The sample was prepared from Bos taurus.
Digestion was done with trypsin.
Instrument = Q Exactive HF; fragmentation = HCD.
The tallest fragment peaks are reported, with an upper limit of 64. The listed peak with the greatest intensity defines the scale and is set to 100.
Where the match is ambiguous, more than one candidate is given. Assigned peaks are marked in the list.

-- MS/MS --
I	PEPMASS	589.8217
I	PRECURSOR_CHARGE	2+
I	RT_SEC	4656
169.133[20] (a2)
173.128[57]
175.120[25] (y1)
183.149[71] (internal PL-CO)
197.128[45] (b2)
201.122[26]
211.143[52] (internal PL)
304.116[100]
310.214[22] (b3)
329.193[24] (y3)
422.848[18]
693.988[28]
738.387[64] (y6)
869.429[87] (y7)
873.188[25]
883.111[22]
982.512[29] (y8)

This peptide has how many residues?
Its length is 10 residues.

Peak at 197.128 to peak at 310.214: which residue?
The residue mass of leucine or isoleucine (L/I) is 113.084, which matches the gap of 113.086.

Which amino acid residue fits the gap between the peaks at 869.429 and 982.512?
The match is leucine or isoleucine (L/I): gap 113.083, residue mass 113.084.

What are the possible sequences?
VPLMFYVPGR - 0.99

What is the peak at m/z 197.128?
For m/z 197.128, the assignment is b2: the first 2 residues (VP), charge 1+.

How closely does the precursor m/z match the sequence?
The theoretical value, m/z 589.8232, yields a relative error of -2.5 ppm.

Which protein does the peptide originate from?
Iduronate 2-sulfatase (IDS, A0AAA9SE69), residues 354 to 363.

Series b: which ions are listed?
b2 and b3.